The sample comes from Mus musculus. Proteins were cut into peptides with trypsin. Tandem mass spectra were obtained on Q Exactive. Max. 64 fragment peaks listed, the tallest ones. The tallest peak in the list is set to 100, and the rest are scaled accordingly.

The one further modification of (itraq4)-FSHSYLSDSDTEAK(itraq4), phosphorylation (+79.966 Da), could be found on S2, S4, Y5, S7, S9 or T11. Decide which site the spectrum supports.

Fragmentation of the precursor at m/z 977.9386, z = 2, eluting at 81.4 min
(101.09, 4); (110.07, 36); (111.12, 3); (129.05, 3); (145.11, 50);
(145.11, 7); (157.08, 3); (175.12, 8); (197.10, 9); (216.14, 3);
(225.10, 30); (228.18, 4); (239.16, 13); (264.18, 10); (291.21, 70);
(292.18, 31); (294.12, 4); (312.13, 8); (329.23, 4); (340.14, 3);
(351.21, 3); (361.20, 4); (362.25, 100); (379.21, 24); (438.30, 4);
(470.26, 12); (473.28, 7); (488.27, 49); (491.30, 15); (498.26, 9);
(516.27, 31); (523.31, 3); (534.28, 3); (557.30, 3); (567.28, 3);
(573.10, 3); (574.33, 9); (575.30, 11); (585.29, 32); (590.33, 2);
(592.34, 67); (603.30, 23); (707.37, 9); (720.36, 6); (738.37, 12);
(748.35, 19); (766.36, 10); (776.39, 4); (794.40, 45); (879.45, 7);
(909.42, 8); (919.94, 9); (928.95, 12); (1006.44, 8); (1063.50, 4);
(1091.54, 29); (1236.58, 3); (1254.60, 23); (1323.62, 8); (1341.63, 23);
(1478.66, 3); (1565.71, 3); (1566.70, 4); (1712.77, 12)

Fits S7, not Y5: b5 at 766.36 and b6 at 879.45. A modification at S7 accounts for y6 at 794.40 and y7 at 909.42, whereas one at S9 does not. It is S7, and not S4, that fits b4 at 603.30, b5 at 766.36 and b6 at 879.45. The modification resides on S7; written in full, (itraq4)-FSHSYLS(ph)DSDTEAK(itraq4).

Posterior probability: 99%
What each peak is:
ion	m/z
H immonium	110.07
tag ion	145.11
int. SH-CO	197.10
int. SH	225.10
a1	264.18
y1	291.21
b1	292.18
int. SHS-H2O	294.12
int. SHS	312.13
a2	351.21
b2-H2O	361.20
y2	362.25
b2	379.21
y3-H2O	473.28
a3	488.27
y3	491.30
b3-H2O	498.26
b3	516.27
y4-H2O	574.33
a4	575.30
b4-H2O	585.29
y4	592.34
b4	603.30
y5	707.37
a5	738.37
b5-H2O	748.35
b5	766.36
y6-H2O	776.39
y6	794.40
b6	879.45
y7	909.42
p-H3PO4 2+	928.95
b8-H3PO4	1063.50
y9-H3PO4	1091.54
y10-H3PO4	1254.60
y11-H3PO4	1341.63
y13-H3PO4	1565.71